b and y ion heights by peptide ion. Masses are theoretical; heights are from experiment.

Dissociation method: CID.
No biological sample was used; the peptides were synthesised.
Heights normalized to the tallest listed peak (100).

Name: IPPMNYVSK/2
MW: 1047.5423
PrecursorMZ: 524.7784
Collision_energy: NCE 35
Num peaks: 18
211.144 10 b2
234.145 1 y2
248.642 1 y4^2
308.197 1 b3
333.213 1 y3
371.184 1 y6^2
419.710 13 y7^2
439.237 1 b4
468.236 100 y8^2
496.277 3 y4
553.280 1 b5
610.320 1 y5
716.344 1 b6
741.360 1 y6
815.412 1 b7
838.413 60 y7
902.444 1 b8
935.466 2 y8

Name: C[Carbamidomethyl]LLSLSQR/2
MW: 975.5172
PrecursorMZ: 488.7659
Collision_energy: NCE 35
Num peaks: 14
175.119 2 y1
274.122 37 b2
303.178 4 y2
352.208 2 y6^2
387.206 42 b3
390.210 30 y3
474.238 8 b4
503.294 17 y4
587.322 5 b5
590.326 74 y5
674.354 1 b6
703.410 100 y6
802.413 2 b7
816.494 2 y7

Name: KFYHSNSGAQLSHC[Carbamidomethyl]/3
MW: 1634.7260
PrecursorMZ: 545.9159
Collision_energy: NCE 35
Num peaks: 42
179.048 12 y1
202.073 2 y3^2
258.615 1 y4^2
276.171 2 b2
288.650 6 b4^2
316.107 19 y2
322.645 7 y5^2
332.166 4 b5^2
358.163 5 y6^2
386.674 2 y7^2
389.188 15 b6^2
403.139 43 y3
430.190 7 y8^2
432.704 21 b7^2
439.234 6 b3
461.214 21 b8^2
496.733 51 b9^2
516.224 59 y4
530.727 10 y10^2
560.762 39 b10^2
576.293 22 b4
599.257 24 y11^2
617.304 36 b11^2
644.282 37 y5
660.820 13 b12^2
663.325 6 b5
680.789 24 y12^2
715.319 29 y6
729.350 35 b13^2
754.323 100 y13^2
772.341 26 y7
777.368 4 b6
859.373 20 y8
864.400 7 b7
921.421 3 b8
973.416 5 y9
992.458 9 b9
1060.448 6 y10
1120.517 1 b10
1197.507 1 y11
1233.601 1 b11
1320.633 1 b12

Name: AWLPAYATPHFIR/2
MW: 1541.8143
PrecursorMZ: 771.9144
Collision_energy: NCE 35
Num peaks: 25
258.124 8 b2
288.203 1 y2
371.208 5 b3
421.238 1 y7^2
435.271 2 y3
468.261 1 b4
502.769 2 y8^2
538.288 1 y9^2
539.298 2 b5
572.330 1 y4
586.814 100 y10^2
643.356 25 y11^2
669.383 16 y5
702.361 6 b6
736.396 1 y12^2
841.468 13 y7
874.446 5 b8
971.499 1 b9
1004.531 8 y8
1075.568 4 y9
1108.557 1 b10
1172.621 47 y10
1255.626 1 b11
1285.705 2 y11
1368.710 3 b12

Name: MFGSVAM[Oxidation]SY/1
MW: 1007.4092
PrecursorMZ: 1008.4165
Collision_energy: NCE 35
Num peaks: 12
336.138 8 b3
416.149 36 y3
423.170 13 b4
487.186 68 y4
522.238 26 b5
586.254 25 y5
593.275 37 b6
673.286 18 y6
730.308 84 y7
740.311 82 b7
827.343 100 b8
877.376 20 y8

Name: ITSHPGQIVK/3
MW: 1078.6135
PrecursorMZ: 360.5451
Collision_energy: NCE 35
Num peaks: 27
147.113 1 y1
180.136 1 y3^2
215.139 7 b2
220.119 1 b4^2
244.166 1 y4^2
246.181 1 y2
268.645 1 b5^2
272.676 1 y5^2
297.156 1 b6^2
321.203 23 y6^2
359.265 1 y3
361.185 1 b7^2
389.732 4 y7^2
417.727 1 b8^2
433.248 53 y8^2
439.230 4 b4
467.261 1 b9^2
483.772 100 y9^2
487.324 1 y4
536.283 1 b5
544.345 1 y5
593.304 1 b6
641.398 8 y6
721.363 1 b7
778.457 1 y7
834.447 1 b8
865.489 1 y8

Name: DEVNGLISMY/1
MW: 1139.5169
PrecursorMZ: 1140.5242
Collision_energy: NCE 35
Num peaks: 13
344.145 2 b3
400.154 1 y3
458.188 1 b4
513.238 8 y4
515.210 2 b5
626.322 10 y5
628.294 23 b6
683.343 4 y6
741.378 64 b7
797.386 11 y7
828.410 100 b8
896.455 11 y8
959.450 78 b9